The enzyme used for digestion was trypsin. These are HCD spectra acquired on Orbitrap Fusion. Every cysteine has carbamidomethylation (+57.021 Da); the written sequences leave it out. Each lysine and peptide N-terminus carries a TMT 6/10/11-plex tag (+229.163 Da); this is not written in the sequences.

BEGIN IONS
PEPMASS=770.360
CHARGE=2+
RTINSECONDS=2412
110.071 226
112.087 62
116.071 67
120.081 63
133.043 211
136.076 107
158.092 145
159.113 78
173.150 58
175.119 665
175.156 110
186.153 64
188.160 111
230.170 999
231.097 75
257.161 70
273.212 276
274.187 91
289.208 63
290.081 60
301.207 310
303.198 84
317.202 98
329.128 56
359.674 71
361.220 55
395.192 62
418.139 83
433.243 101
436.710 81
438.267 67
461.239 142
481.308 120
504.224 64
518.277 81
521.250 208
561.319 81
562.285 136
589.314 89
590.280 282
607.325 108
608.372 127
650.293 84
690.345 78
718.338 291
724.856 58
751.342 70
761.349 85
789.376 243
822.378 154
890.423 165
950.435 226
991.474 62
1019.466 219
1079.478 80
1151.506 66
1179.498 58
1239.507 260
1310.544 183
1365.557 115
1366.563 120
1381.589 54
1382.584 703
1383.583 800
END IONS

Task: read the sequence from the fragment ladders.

The 2+ precursor at m/z 770.360 corresponds to a neutral mass of 1538.705 Da.

Reading from the C-terminal end, the y series starts at water plus a proton (19.018):
y1 175.119: +156.101 = R
y2 274.187: +99.068 = V
y3 361.220: +87.033 = S
y4 521.250: +160.030 = C(+57.02)
y5 650.293: +129.043 = E
y6 751.342: +101.049 = T
y7 822.378: +71.036 = A
y8 950.435: +128.057 = Q
y9 1079.478: +129.043 = E
y10 1239.507: +160.029 = C(+57.02)
MH+ exceeds the last y ion by 300.21, corresponding to A with the terminal +229.16

Take a proton (1.007) as the start and read the b series from the N-terminus:
b1 301.207: +300.200 = A with the terminal +229.16
b2 461.239: +160.032 = C(+57.02)
b3 590.280: +129.041 = E
b4 718.338: +128.058 = Q
b5 789.376: +71.038 = A
b6 890.423: +101.047 = T
b7 1019.466: +129.043 = E
b8 1179.498: +160.032 = C(+57.02)
Mass difference, last b ion to MH+ minus H2O: 342.20 = residues not identified by this step

So the match is ACEQATECSVR, and its mass works out to 1538.702 Da.

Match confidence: 99%
Identified fragments: 175.119 -> y1, 274.187 -> y2, 361.220 -> y3, 521.250 -> y4, 650.293 -> y5, 751.342 -> y6, 822.378 -> y7, 950.435 -> y8, 1079.478 -> y9, 1239.507 -> y10, 301.207 -> b1, 461.239 -> b2, 590.280 -> b3, 718.338 -> b4, 789.376 -> b5, 890.423 -> b6, 1019.466 -> b7, 1179.498 -> b8, 158.092 -> y1-17, 257.161 -> y2-17, 504.224 -> y4-17, 273.212 -> a1, 433.243 -> a2, 562.285 -> a3, 690.345 -> a4, 991.474 -> a7, 1151.506 -> a8, 761.349 -> prec-18^2, 231.097 -> int TE, 290.081 -> int CE, 418.139 -> int CEQ, 112.087 -> imm R-17, 133.043 -> imm C(cam), 230.170 -> cleaved tag